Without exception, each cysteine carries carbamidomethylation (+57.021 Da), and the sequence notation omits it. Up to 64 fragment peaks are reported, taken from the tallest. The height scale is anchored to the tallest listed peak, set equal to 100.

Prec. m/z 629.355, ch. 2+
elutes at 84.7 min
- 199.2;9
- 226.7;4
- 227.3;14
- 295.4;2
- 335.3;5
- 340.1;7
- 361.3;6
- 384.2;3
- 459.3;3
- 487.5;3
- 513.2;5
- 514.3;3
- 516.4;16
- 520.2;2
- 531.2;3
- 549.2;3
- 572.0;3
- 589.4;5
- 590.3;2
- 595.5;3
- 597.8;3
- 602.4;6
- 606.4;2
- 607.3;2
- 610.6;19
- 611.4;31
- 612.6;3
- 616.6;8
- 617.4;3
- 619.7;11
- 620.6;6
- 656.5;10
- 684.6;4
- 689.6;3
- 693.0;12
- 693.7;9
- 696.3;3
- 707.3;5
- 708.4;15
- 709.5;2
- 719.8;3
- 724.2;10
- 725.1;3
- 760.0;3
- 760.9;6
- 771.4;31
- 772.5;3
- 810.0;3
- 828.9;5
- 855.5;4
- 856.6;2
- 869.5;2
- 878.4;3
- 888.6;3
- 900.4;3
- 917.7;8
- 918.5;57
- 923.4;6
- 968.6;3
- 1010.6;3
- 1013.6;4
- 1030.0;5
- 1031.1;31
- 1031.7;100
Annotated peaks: y6+ = 656.5, y7+ +D = 771.4, y8+ +F = 918.5, y9+ +I = 1031.7, y9++ = 516.4, b2+ +II = 227.3, b4+ +IF = 487.5, b5+ +D = 602.4, b6+ +S = 689.6, b8+ +DL = 917.7, y9-H2O+ = 1013.6, a2+ = 199.2, a4+ = 459.3, y7+ isotope = 772.5
Peptide call: IIIFDSDLSTK(+6.02)
Confidence: secure
Mods: a heavy SILAC label on K11
Molecular formula: C51[13C]6H94N12O19
Theoretical neutral mass: 1256.6959 Da
Share of listed intensity explained: 47%
Protein: NET1-associated nuclear protein 1 (NAN1, Q02931)
Protein's organism: Saccharomyces cerevisiae
Observed mass: 1256.695 Da
Residues the ladder does not order: D7-L8, S9-K11

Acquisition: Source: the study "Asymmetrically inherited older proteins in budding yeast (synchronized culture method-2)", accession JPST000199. Sample species: Saccharomyces cerevisiae. The sample: run type: fraction series; material: mother cells; time: one synchronized cell cycle from virgin G1 cells; fraction: 3. Enzyme used for proteolysis: trypsin. MS instrument: LTQ Orbitrap. Fragment tolerance: 0.5 m/z.